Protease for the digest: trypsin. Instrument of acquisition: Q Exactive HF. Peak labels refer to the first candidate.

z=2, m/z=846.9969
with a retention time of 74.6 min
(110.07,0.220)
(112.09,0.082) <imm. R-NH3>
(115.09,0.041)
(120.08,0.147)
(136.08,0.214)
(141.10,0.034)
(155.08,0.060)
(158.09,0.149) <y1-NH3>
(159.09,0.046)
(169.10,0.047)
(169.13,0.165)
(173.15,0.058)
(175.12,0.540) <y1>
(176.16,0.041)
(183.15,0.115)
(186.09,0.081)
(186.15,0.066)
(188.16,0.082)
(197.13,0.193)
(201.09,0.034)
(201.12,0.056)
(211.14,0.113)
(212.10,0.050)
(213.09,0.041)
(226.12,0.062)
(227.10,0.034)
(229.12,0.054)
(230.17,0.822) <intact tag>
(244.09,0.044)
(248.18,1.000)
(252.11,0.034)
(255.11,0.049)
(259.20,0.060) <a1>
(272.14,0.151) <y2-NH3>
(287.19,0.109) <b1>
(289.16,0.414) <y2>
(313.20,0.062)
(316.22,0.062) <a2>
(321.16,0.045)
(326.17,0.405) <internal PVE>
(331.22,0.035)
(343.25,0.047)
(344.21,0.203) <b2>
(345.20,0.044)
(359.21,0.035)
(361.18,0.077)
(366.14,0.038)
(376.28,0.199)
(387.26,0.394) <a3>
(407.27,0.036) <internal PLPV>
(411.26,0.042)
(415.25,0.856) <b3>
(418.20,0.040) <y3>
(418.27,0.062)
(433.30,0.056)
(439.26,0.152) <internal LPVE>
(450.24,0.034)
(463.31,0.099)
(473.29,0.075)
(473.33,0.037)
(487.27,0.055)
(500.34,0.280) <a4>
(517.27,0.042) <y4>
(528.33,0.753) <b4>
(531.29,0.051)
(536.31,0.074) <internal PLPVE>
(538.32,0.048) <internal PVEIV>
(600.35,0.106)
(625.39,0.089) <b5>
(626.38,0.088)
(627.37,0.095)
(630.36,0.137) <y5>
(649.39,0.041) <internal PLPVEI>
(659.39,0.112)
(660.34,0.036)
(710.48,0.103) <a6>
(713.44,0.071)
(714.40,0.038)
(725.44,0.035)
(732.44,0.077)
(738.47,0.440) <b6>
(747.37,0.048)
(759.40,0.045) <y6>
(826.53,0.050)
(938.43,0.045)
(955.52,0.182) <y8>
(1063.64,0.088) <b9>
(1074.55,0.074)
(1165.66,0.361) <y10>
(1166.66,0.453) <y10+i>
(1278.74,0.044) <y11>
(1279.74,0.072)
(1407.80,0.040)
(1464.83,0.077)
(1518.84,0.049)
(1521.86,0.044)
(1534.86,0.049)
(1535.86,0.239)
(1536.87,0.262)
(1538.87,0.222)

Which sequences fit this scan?
[TMT6plex]-GGALPLPVEIVENR, very strong
Likely also present: [TMT6plex]-DSVESLVDYLHNPTTYDGER (3+), giving y3 361.18, b3 531.29, b4 660.34, b5 747.37, y8 938.43, b8 1074.55